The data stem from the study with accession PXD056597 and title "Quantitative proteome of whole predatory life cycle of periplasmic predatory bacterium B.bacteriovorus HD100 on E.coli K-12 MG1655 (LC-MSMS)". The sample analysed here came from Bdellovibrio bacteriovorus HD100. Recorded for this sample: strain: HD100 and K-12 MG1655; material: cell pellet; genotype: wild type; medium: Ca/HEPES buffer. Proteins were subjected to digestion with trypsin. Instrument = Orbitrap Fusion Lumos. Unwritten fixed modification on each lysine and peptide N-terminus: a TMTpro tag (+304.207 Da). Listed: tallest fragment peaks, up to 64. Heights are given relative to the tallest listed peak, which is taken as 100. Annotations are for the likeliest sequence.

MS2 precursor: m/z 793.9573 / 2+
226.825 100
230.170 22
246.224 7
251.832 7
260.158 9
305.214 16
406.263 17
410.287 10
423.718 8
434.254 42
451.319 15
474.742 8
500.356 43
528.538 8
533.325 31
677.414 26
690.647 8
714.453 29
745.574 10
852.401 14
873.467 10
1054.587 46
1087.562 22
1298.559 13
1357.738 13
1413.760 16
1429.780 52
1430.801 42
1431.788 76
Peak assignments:
500.36,y4
714.45,y6
1054.59,y9
434.25,b1
533.33,b2
873.47,b5
1087.56,b7
406.26,a1
305.21,cleaved tag
Assignment: EVPQDVDVIIR (90%)
Formula: C64[13C]7H120N16[15N]2O22 | Error: +0.0 ppm | Explained intensity: 36% | Cleavages seen: 4 of 10 | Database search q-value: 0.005 | From protein: Type 1 fimbrial protein (Bd3333, Q6MI42) | Position in protein: 142-152 | Taxon: Bdellovibrio bacteriovorus | Order not fixed by the main ion series: P3-D5, V6-D7, V8-R11